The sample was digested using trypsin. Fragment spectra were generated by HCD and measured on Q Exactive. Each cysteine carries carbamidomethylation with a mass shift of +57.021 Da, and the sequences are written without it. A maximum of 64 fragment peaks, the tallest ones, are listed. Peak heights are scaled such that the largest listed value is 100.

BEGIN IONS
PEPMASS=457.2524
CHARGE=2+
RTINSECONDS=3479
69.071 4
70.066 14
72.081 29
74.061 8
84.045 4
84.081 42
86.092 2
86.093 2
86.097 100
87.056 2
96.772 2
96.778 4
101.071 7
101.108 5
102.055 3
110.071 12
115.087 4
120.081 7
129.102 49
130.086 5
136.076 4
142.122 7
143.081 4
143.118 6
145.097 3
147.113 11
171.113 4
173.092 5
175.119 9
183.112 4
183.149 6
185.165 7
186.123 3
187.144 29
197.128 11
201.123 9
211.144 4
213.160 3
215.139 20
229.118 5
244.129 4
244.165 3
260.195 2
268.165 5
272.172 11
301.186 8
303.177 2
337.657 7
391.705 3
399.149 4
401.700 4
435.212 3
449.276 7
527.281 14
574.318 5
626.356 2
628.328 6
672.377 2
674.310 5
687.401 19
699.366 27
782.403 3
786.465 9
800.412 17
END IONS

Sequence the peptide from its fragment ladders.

Since the precursor at m/z 457.2524 has charge 2+, its neutral mass is 912.490 Da.

The y-ion series, read from the C-terminus, with a start of 19.018 (water plus a proton):
y1 147.113: +128.095 = K
y2 244.165: +97.052 = P
y3 301.186: +57.021 = G
y5 527.281: +226.095 = a gap consistent with E + P
y6 628.328: +101.047 = T
y7 699.366: +71.038 = A
y8 800.412: +101.046 = T
Delta (MH+ - last y): 113.09 = L/I

The steps fix LTAT[226.095]GPK, where a mass stands for residues that they leave open. Leu and Ile weigh the same, so both are written L.

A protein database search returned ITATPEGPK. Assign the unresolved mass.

226.095: PE, 226.095 by calculation
The peptide's calculated mass is 912.492 Da.

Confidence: very high
Fragment ions: imm(L/I) 86.097 | y1-18 129.102 | imm(K-17) 84.081 | a2 187.144 | y7 699.366 | b2 215.139 | y8 800.412 | y5 527.281 | imm(P) 70.066 | y1 147.113 | b2-18 197.128 | imm(T) 74.061 | y3 301.186 | y6 628.328 | imm(K) 101.108 | y1-17 130.086 | int. TA 173.092 | b3-18 268.165 | imm(E-18) 84.045 | y2 244.165 | imm(E) 102.055 | y8-18^2+ 391.705 | int. TA-28 145.097 | y8-18 782.403